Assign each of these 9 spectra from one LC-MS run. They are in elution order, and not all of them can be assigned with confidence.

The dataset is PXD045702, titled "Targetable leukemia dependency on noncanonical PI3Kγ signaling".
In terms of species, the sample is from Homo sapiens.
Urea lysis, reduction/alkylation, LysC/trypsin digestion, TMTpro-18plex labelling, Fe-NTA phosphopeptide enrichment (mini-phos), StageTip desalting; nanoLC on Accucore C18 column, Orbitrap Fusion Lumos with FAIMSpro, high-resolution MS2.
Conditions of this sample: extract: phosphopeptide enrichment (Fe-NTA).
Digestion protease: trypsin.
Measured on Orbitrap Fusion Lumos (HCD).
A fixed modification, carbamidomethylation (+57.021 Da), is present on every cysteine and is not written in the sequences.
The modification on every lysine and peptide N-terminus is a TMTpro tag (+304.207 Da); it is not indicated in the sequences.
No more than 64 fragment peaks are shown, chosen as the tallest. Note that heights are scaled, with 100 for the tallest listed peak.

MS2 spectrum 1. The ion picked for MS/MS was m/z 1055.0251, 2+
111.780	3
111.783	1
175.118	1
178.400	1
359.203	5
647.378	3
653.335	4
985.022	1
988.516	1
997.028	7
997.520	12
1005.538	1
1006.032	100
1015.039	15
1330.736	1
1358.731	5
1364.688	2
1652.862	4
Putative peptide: RADLNQGIGEPQS[+79.9663]PSR - 90%
Explained peaks: 175.118 [y(1)], 359.203 [y(3)], 647.378 [b(3)], 1358.731 [b(10)], 653.335 [y(6)-H3PO4], 1364.688 [y(13)-H3PO4], 1652.862 [b(13)-H3PO4], 1330.736 [a(10)], 1006.032 [precursor-H3PO4 2+]

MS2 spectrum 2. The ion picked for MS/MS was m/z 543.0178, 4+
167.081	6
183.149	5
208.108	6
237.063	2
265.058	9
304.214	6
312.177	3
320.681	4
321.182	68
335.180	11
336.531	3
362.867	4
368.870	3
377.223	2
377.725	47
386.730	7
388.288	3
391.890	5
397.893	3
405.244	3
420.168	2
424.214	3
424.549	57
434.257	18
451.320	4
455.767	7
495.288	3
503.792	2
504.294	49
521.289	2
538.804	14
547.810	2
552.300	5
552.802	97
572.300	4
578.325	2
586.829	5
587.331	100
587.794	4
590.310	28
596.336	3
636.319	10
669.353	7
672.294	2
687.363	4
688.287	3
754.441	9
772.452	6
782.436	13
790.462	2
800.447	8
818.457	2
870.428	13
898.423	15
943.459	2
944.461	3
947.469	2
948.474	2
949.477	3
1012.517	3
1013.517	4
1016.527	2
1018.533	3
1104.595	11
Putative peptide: ESS[+79.9663]PIPS[+79.9663]PTSDRK - 98%
Explained peaks: 451.320 [y(1)], 304.214 [y(2) 2+], 405.244 [y(4) 2+], 455.767 [y(5) 2+], 504.294 [y(6) 2+], 336.531 [y(6) 3+], 587.794 [y(7) 2+], 636.319 [y(8) 2+], 424.549 [y(8) 3+], 434.257 [b(1)], 521.289 [b(2)], 688.287 [b(3)], 898.423 [b(5)], 495.288 [y(6)-H2O 2+], 538.804 [y(7)-H3PO4 2+], 587.331 [y(8)-H3PO4 2+], 590.310 [b(3)-H3PO4], 687.363 [b(4)-H3PO4], 800.447 [b(5)-H3PO4], 870.428 [a(5)], 237.063 [internal S[+79.9663]P-CO], 265.058 [internal S[+79.9663]P]

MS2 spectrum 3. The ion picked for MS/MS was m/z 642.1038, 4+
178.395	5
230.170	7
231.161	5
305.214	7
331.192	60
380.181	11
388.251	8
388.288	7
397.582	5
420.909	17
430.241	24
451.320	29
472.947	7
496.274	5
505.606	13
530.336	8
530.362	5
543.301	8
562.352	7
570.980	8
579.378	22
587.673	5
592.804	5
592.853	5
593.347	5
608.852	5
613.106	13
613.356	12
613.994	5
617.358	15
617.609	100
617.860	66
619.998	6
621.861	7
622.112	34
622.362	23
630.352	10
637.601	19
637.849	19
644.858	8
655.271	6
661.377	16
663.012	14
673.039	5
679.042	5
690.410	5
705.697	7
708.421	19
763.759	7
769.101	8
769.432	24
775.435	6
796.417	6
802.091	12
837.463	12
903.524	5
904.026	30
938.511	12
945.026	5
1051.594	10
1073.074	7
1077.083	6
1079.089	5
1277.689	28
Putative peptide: RMS[+79.9663]PKPELTEEQK - 99%
Explained peaks: 451.320 [y(1)], 579.378 [y(2)], 708.421 [y(3)], 837.463 [y(4)], 938.511 [y(5)], 1051.594 [y(6)], 1277.689 [y(8)], 904.026 [y(10) 2+], 231.161 [b(1) 2+], 380.181 [b(3) 2+], 644.858 [b(5) 2+], 430.241 [b(5) 3+], 505.606 [b(7) 3+], 543.301 [b(8) 3+], 619.998 [b(10) 3+], 663.012 [b(11) 3+], 705.697 [b(12) 3+], 562.352 [y(2)-NH3], 690.410 [y(3)-H2O], 661.377 [b(3)-H3PO4], 331.192 [b(3)-H3PO4 2+], 945.026 [b(11)-H3PO4 2+], 617.609 [precursor-H3PO4 4+], 637.601 [precursor-H2O 4+], 637.849 [precursor-NH3 4+], 530.362 [internal PK], 305.214 [tag ion], 617.860 [precursor-H3PO4 4+ iso1]

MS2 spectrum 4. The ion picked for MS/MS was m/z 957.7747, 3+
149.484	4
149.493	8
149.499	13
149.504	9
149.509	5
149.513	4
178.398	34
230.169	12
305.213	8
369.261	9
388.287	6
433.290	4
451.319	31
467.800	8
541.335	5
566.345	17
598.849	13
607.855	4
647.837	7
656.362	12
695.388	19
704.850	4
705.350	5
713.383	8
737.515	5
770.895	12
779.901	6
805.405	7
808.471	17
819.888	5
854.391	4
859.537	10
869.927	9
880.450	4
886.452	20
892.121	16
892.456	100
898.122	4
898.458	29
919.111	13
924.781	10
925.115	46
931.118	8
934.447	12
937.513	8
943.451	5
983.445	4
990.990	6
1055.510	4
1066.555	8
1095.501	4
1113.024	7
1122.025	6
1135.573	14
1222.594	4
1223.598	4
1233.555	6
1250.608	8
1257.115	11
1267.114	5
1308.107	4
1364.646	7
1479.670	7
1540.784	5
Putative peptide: KQS[+79.9663]FDDNDS[+79.9663]EELEDK - 99%
Explained peaks: 451.319 [y(1)], 566.345 [y(2)], 695.388 [y(3)], 808.471 [y(4)], 937.513 [y(5)], 1066.555 [y(6)], 1233.555 [y(7)], 737.515 [b(1)], 369.261 [b(1) 2+], 433.290 [b(2) 2+], 647.837 [b(5) 2+], 705.350 [b(6) 2+], 819.888 [b(8) 2+], 1135.573 [y(7)-H3PO4], 1250.608 [y(8)-H3PO4], 1364.646 [y(9)-H3PO4], 1479.670 [y(10)-H3PO4], 467.800 [b(3)-H3PO4 2+], 541.335 [b(4)-H3PO4 2+], 598.849 [b(5)-H3PO4 2+], 656.362 [b(6)-H3PO4 2+], 713.383 [b(7)-H3PO4 2+], 1540.784 [b(8)-H3PO4], 770.895 [b(8)-H3PO4 2+], 854.391 [b(9)-H3PO4 2+], 983.445 [b(11)-H3PO4 2+], 925.115 [precursor-H3PO4 3+], 305.213 [tag ion]

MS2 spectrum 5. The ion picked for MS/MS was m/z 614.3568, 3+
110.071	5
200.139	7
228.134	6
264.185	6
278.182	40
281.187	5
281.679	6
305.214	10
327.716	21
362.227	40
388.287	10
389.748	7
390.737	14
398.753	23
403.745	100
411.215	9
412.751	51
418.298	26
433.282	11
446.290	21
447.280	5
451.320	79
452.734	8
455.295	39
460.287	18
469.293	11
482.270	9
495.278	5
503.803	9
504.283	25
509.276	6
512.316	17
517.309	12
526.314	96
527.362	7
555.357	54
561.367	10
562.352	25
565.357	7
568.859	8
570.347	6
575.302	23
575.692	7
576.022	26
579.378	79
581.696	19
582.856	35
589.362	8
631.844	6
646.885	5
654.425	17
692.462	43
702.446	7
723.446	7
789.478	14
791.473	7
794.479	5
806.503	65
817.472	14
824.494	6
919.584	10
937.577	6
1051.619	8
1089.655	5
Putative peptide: LHVS[+79.9663]TINLQK - 99%
Explained peaks: 451.320 [y(1)], 579.378 [y(2)], 692.462 [y(3)], 806.503 [y(4)], 919.584 [y(5)], 418.298 [b(1)], 555.357 [b(2)], 278.182 [b(2) 2+], 654.425 [b(3)], 327.716 [b(3) 2+], 411.215 [b(4) 2+], 575.302 [b(7) 2+], 631.844 [b(8) 2+], 561.367 [y(2)-H2O], 562.352 [y(2)-NH3], 281.679 [y(2)-NH3 2+], 789.478 [y(4)-NH3], 1089.655 [y(7)-H3PO4], 723.446 [b(4)-H3PO4], 362.227 [b(4)-H3PO4 2+], 824.494 [b(5)-H3PO4], 412.751 [b(5)-H3PO4 2+], 452.734 [b(5)-H2O 2+], 937.577 [b(6)-H3PO4], 469.293 [b(6)-H3PO4 2+], 509.276 [b(6)-H2O 2+], 1051.619 [b(7)-H3PO4], 526.314 [b(7)-H3PO4 2+], 582.856 [b(8)-H3PO4 2+], 646.885 [b(9)-H3PO4 2+], 527.362 [a(2)], 581.696 [precursor-H3PO4 3+], 200.139 [internal IN-CO], 228.134 [internal IN], 110.071 [imm. H], 305.214 [tag ion]

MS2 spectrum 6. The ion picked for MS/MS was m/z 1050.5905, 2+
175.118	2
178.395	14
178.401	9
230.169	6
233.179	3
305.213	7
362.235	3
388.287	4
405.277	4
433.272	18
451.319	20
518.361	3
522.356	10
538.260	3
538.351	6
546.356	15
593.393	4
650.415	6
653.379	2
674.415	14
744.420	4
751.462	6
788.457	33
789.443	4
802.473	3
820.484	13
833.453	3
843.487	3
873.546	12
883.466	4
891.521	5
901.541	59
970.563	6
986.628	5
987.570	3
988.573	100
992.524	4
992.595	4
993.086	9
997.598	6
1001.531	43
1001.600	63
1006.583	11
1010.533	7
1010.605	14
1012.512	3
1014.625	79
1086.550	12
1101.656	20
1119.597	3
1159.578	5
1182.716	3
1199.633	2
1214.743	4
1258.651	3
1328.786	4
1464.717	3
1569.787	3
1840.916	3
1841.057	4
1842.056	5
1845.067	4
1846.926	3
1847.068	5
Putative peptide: GALQNIIPAS[+79.9663]TGAAK - 98%
Explained peaks: 451.319 [y(1)], 522.356 [y(2)], 593.393 [y(3)], 650.415 [y(4)], 751.462 [y(5)], 1086.550 [y(8)], 1199.633 [y(9)], 362.235 [b(1)], 433.272 [b(2)], 546.356 [b(3)], 674.415 [b(4)], 788.457 [b(5)], 901.541 [b(6)], 1014.625 [b(7)], 1182.716 [b(9)], 820.484 [y(6)-H3PO4], 891.521 [y(7)-H3PO4], 988.573 [y(8)-H3PO4], 1101.656 [y(9)-H3PO4], 1214.743 [y(10)-H3PO4], 1328.786 [y(11)-H3PO4], 997.598 [b(7)-NH3], 405.277 [a(2)], 518.361 [a(3)], 873.546 [a(6)], 986.628 [a(7)], 1001.600 [precursor-H3PO4 2+], 305.213 [tag ion]

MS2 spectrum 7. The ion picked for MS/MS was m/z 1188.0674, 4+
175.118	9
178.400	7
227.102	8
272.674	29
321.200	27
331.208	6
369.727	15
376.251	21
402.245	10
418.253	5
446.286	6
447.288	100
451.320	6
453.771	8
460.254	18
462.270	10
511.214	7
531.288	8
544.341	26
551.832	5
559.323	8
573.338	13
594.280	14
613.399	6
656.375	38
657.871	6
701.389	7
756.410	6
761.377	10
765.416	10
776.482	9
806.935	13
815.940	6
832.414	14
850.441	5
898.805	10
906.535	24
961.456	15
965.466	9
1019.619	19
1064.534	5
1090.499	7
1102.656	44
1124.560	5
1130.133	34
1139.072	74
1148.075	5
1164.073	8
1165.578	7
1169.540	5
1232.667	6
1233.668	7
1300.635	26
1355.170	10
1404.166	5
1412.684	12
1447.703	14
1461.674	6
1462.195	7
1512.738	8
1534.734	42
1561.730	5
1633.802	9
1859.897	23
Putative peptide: AAPPPPALT[+79.9663]PDSQTVDSSCKT[+79.9663]PEVSFLPEEATEEAGVR - 35%; else AAPPPPALT[+79.9663]PDSQTVDS[+79.9663]SCKTPEVSFLPEEATEEAGVR - 30%; else AAPPPPALT[+79.9663]PDSQTVDSS[+79.9663]CKTPEVSFLPEEATEEAGVR - 30%
Explained peaks for the first candidate: 175.118 [y(1)], 331.208 [y(3)], 402.245 [y(4)], 531.288 [y(5)], 761.377 [y(7)], 832.414 [y(8)], 961.456 [y(9)], 1090.499 [y(10)], 594.280 [y(11) 2+], 1300.635 [y(12)], 1447.703 [y(13)], 1534.734 [y(14)], 1633.802 [y(15)], 1859.897 [y(17)], 1404.166 [y(22) 2+], 1461.674 [y(23) 2+], 1561.730 [y(25) 2+], 376.251 [b(1)], 447.288 [b(2)], 544.341 [b(3)], 906.535 [b(7)], 1019.619 [b(8)], 1355.170 [b(20) 2+], 1169.540 [y(11)-H2O], 1412.684 [y(23)-H3PO4 2+], 1512.738 [y(25)-H3PO4 2+], 1102.656 [b(9)-H3PO4], 227.102 [internal PE], 460.254 [internal PPPPA], 573.338 [internal PPPPAL]

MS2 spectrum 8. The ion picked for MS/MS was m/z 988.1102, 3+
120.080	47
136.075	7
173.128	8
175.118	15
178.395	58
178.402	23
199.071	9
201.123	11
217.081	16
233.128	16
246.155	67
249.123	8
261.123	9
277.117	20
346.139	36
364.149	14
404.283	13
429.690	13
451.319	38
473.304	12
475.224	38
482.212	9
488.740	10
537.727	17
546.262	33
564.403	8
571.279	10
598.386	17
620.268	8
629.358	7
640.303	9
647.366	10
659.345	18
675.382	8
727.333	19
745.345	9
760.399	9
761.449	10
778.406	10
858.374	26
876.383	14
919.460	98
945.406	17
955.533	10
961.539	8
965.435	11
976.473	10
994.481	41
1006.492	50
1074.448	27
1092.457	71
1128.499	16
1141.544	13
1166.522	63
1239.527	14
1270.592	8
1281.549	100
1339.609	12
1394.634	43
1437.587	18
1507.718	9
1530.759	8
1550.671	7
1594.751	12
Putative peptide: S[+79.9663]VSSMSEFESLLDCSPYLAGGDAR - 80%; else SVS[+79.9663]SMSEFESLLDCSPYLAGGDAR - 15%
Explained peaks for the first candidate: 175.118 [y(1)], 246.155 [y(2)], 475.224 [y(5)], 546.262 [y(6)], 659.345 [y(7)], 919.460 [y(9)], 1006.492 [y(10)], 1166.522 [y(11)], 1281.549 [y(12)], 1394.634 [y(13)], 1507.718 [y(14)], 1594.751 [y(15)], 571.279 [b(2)], 745.345 [b(4)], 876.383 [b(5)], 1092.457 [b(7)], 1239.527 [b(8)], 473.304 [b(2)-H3PO4], 640.303 [b(3)-H2O], 647.366 [b(4)-H3PO4], 727.333 [b(4)-H2O], 778.406 [b(5)-H3PO4], 858.374 [b(5)-H2O], 945.406 [b(6)-H2O], 994.481 [b(7)-H3PO4], 1074.448 [b(7)-H2O], 1141.544 [b(8)-H3PO4], 1270.592 [b(9)-H3PO4], 1437.587 [b(10)-H2O], 1550.671 [b(11)-H2O], 173.128 [internal SL-CO], 199.071 [internal SE-H2O], 201.123 [internal SL], 217.081 [internal SE], 233.128 [internal PY-CO], 249.123 [internal EF-CO], 261.123 [internal PY], 277.117 [internal EF], 346.139 [internal SEF-H2O], 364.149 [internal SEF], 120.080 [imm. F], 136.075 [imm. Y]

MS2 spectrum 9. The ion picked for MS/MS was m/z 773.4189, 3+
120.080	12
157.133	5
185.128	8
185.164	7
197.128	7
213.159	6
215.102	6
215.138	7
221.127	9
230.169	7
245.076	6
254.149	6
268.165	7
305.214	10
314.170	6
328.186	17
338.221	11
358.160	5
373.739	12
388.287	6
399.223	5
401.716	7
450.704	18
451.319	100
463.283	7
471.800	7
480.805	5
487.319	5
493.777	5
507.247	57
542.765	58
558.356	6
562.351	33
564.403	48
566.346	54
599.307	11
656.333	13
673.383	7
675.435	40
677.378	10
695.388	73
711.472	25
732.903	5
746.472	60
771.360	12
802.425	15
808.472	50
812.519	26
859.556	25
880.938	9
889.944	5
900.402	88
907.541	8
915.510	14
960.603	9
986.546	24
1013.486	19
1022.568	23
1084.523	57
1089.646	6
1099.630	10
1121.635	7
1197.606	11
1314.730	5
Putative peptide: S[+79.9663]LADELALVDVLEDK - 99%
Explained peaks: 451.319 [y(1)], 566.346 [y(2)], 695.388 [y(3)], 808.472 [y(4)], 907.541 [y(5)], 1022.568 [y(6)], 1121.635 [y(7)], 656.333 [b(3)], 771.360 [b(4)], 900.402 [b(5)], 1013.486 [b(6)], 1084.523 [b(7)], 1197.606 [b(8)], 677.378 [y(3)-H2O], 487.319 [b(2)-H3PO4], 558.356 [b(3)-H3PO4], 673.383 [b(4)-H3PO4], 802.425 [b(5)-H3PO4], 915.510 [b(6)-H3PO4], 986.546 [b(7)-H3PO4], 1099.630 [b(8)-H3PO4], 157.133 [internal LA-CO], 185.128 [internal LA], 185.164 [internal LV-CO], 213.159 [internal LV], 215.102 [internal VD], 245.076 [internal DE], 314.170 [internal ELA], 328.186 [internal LVD], 358.160 [internal DEL], 399.223 [internal ALVD], 305.214 [tag ion]